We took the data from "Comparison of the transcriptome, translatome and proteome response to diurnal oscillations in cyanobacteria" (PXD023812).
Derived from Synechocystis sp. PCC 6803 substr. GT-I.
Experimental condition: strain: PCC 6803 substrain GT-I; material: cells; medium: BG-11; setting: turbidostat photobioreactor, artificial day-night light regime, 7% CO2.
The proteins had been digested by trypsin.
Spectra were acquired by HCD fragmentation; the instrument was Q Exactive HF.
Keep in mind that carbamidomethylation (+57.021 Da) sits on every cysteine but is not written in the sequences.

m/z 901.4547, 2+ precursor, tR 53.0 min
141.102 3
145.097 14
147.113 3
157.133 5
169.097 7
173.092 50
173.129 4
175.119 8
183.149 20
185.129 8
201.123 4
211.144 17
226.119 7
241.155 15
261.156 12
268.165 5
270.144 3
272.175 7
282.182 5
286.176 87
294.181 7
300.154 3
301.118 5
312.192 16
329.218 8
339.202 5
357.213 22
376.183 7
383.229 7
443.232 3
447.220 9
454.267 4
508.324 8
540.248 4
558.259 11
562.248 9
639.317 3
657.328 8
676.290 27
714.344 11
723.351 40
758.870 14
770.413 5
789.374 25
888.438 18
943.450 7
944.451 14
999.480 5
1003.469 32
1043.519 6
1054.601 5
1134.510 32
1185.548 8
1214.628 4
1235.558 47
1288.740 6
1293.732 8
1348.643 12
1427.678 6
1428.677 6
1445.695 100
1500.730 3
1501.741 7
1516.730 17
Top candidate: TAIAPLTMDVINDADGGK
Certainty: 0.99
Close rivals: nothing close
PTMs: none; Molecular formula: C76H128N20O28S; Calculated monoisotopic mass: 1800.8928 Da; Precursor mass error: +1.2 ppm; Backbone bonds with an ion: 15 of 17; Source protein: Ap-4-A phosphorylase II (sll0509, Q55478); Position in protein: 199-216; Taxon: Synechocystis sp.; Residues the ladder does not order: T1-A2
Fragment annotation:
- internal AP-28, 141.102
- a(2), 145.097
- y(1), 147.113
- internal AI-28, 157.133
- internal AP, 169.097
- b(2), 173.092
- internal PL-28, 183.149
- internal AI, 185.129
- internal PL, 211.144
- y(3), 261.156
- b(3)-18, 268.165
- internal IAP, 282.182
- b(3), 286.176
- internal PLT-18, 294.181
- internal PLT, 312.192
- a(4), 329.218
- b(4)-18, 339.202
- b(4), 357.213
- y(4), 376.183
- internal APLT, 383.229
- internal PLTM, 443.232
- y(5), 447.220
- b(5), 454.267
- internal PLTMD, 558.259
- y(6), 562.248
- internal PLTMDV, 657.328
- y(7), 676.290
- y(14)-18(2+), 714.344
- y(14)(2+), 723.351
- y(15)(2+), 758.870
- y(8), 789.374
- y(9), 888.438
- y(10), 1003.469
- y(11), 1134.510
- y(12), 1235.558
- y(13), 1348.643
- y(14)-18, 1427.678
- y(14)-17, 1428.677
- y(14), 1445.695
- y(15), 1516.730